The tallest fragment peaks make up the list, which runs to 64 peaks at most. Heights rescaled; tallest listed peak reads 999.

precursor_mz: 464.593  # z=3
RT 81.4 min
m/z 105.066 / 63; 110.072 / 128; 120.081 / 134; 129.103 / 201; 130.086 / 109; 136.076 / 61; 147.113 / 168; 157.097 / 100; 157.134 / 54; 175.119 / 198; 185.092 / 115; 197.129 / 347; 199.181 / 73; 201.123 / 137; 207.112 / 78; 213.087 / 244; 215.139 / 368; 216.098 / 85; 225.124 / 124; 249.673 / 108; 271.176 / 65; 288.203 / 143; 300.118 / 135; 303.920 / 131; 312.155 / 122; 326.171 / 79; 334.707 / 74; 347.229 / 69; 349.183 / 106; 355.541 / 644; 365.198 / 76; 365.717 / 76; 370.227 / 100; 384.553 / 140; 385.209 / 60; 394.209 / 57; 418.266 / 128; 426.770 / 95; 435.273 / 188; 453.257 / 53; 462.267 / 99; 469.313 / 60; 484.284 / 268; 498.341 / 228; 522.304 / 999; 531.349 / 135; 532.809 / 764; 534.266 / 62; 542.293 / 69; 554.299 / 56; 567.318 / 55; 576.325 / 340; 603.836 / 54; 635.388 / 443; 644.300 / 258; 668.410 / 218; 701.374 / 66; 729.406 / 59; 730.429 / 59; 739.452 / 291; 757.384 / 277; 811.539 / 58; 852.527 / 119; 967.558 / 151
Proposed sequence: SQNKDALISFLR
Conf.: 99%
Chemical formula: C61H102N18O19; Calculated monoisotopic mass: 1390.7569 Da; Matched intensity: 26%; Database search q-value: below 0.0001; Observed mass: 1390.757 Da; Order not shown by the fragments: S1-Q2, N3-A6
Explained peaks: Imm-F (120.081), y1 (175.119), b2 (216.098), y2-NH3 (271.176), y2 (288.203), y3 (435.273), y4 (522.304), y5 (635.388), b6 (644.300), b7 (757.384)
Another precursor seems to contribute: ELSPDIAHLASLK [z=3] - y1 (147.113), y3 (347.229), y4 (418.266), y5 (531.349), y6 (668.410), y8 (852.527), y9 (967.558)

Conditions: Species of origin: Mus musculus. The sample: genotype: wild type; health: healthy. Proteins were digested with trypsin. Acquisition details: instrument Q Exactive HF-X, fragmentation HCD.